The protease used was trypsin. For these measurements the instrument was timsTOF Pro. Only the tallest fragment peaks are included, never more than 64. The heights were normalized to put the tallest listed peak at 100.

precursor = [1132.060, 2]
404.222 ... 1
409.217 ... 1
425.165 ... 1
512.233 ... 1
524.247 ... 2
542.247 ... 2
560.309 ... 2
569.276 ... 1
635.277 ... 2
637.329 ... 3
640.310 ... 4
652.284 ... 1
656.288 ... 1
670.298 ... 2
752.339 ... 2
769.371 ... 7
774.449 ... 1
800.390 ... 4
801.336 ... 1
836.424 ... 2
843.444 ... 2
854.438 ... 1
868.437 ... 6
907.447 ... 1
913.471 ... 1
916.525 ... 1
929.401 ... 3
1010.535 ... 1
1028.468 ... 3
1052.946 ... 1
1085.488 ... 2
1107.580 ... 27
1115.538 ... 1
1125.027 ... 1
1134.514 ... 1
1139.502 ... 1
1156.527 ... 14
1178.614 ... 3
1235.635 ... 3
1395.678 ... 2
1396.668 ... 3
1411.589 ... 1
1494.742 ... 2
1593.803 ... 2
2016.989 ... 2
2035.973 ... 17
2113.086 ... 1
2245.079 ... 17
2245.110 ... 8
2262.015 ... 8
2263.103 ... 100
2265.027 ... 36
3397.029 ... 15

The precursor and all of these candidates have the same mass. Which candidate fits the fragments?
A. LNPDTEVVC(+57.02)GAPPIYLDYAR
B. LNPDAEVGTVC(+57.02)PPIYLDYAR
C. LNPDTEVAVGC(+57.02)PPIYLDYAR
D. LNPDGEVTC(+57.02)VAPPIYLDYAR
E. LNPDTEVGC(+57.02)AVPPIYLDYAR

A, which is LNPDTEVVC(+57.02)GAPPIYLDYAR. Number of matched b and y ions: 19 for A, 9 for B, 13 for C, 11 for D and 13 for E.

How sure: 99%
Ion assignments: 409.22 -> y3 | 524.25 -> y4 | 542.25 -> int. PDTEV | 637.33 -> y5 | 670.30 -> b6 | 752.34 -> b7-NH3 | 769.37 -> b7 | 800.39 -> y6 | 868.44 -> b8 | 913.47 -> y7 | 1010.54 -> y8 | 1028.47 -> b9 | 1085.49 -> b10 | 1107.58 -> y9 | 1139.50 -> b11-NH3 | 1156.53 -> b11 | 1178.61 -> y10 | 1235.64 -> y11 | 1395.68 -> y12 | 1494.74 -> y13 | 1593.80 -> y14 | 2035.97 -> y18 | 2263.10 -> precursor
Likely interfering peptide: GPEWVATLSDGNSYIYYSDK, 2+, precursor 1133.02. Ions: 512.23 -> y4 | 640.31 -> b6 | 854.44 -> b8 | 1411.59 -> y12